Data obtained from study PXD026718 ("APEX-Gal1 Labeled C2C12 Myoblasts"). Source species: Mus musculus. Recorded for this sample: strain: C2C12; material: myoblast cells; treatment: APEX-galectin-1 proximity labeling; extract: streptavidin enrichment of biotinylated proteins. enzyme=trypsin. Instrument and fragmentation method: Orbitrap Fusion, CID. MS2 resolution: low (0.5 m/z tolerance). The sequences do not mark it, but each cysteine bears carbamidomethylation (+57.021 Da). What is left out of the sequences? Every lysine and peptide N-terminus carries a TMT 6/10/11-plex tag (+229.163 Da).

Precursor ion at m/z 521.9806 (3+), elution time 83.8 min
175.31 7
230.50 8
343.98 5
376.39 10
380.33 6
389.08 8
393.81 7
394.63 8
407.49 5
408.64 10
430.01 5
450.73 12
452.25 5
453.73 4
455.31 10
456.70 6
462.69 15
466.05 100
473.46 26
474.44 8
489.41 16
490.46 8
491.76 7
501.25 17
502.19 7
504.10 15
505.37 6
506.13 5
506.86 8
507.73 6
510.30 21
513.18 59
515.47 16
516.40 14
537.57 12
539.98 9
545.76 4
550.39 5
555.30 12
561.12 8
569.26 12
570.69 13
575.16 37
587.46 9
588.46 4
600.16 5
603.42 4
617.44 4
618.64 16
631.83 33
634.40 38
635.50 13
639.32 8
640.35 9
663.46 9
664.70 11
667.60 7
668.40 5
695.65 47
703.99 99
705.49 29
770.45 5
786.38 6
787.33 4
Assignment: VKEDAFLQR (95%)
Mods: only the fixed ones; Monoisotopic mass: 1562.9186 Da; Share of listed intensity explained: 33%; Order taken from the database: K2-D4
Assignments: y1 = 175.31 | y5 = 634.40 | y8²⁺ = 618.64 | b4²⁺ = 466.05 | b5²⁺ = 501.25 | b6²⁺ = 575.16 | b7²⁺ = 631.83 | b8²⁺ = 695.65 | y5 isotope = 635.50